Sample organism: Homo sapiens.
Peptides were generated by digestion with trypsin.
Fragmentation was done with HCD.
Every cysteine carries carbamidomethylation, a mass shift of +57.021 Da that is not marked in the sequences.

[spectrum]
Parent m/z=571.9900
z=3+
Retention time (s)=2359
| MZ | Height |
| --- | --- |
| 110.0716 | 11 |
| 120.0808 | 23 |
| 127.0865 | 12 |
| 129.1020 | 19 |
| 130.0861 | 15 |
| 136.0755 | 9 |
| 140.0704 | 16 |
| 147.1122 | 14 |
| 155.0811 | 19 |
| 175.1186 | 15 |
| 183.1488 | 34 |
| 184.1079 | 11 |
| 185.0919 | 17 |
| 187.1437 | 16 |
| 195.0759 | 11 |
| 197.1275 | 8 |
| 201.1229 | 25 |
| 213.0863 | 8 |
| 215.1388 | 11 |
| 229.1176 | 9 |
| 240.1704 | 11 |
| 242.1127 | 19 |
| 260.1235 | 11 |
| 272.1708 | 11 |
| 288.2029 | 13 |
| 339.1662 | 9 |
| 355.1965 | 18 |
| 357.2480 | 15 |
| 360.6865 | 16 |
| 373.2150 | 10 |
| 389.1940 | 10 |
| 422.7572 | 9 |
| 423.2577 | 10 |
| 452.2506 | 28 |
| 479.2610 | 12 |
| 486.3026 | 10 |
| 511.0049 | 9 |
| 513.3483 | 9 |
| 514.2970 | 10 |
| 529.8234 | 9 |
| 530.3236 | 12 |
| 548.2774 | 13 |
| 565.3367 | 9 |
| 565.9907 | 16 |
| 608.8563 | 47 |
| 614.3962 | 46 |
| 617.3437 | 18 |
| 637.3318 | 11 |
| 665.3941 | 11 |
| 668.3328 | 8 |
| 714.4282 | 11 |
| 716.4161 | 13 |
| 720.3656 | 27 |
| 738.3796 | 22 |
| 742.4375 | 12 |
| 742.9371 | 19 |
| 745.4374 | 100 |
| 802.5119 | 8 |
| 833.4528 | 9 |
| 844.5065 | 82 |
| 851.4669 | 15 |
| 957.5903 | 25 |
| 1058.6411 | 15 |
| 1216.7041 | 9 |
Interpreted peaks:
147.1122 → y1
357.2480 → y3
513.3483 → y4
614.3962 → y5
745.4374 → y6
844.5065 → y7
422.7572 → y7^2
957.5903 → y8
1058.6411 → y9
529.8234 → y9^2
565.3367 → y10^2
1216.7041 → y11
608.8563 → y11^2
665.3941 → y12^2
742.4375 → y14^2
129.1020 → y1-18
130.0861 → y1-17
213.0863 → b2-17
479.2610 → b5-18
637.3318 → b7-18
738.3796 → b8-18
851.4669 → b9-18
565.9907 → p-17^3
127.0865 → internal GP-28
155.0811 → internal GP
187.1437 → internal TL-28
197.1275 → internal TL-18
201.1229 → internal IS
215.1388 → internal TL
242.1127 → internal SAT-18
260.1235 → internal SAT
355.1965 → internal GPIS
389.1940 → internal MTR
423.2577 → y7^2 iso1
530.3236 → y9^2 iso1
742.9371 → y14^2 iso1
Candidate sequences:
1. QTGPISATLVMTRPIK at M+1 | 70%
2. Q(+0.98)TGPISATLVMTRPIK | 20%
Source protein: Fibulin-5 (FBLN5, Q9UBX5); Location: 396-411; Species: Homo sapiens; Measured neutral mass: 1712.948 Da (M+1 peak)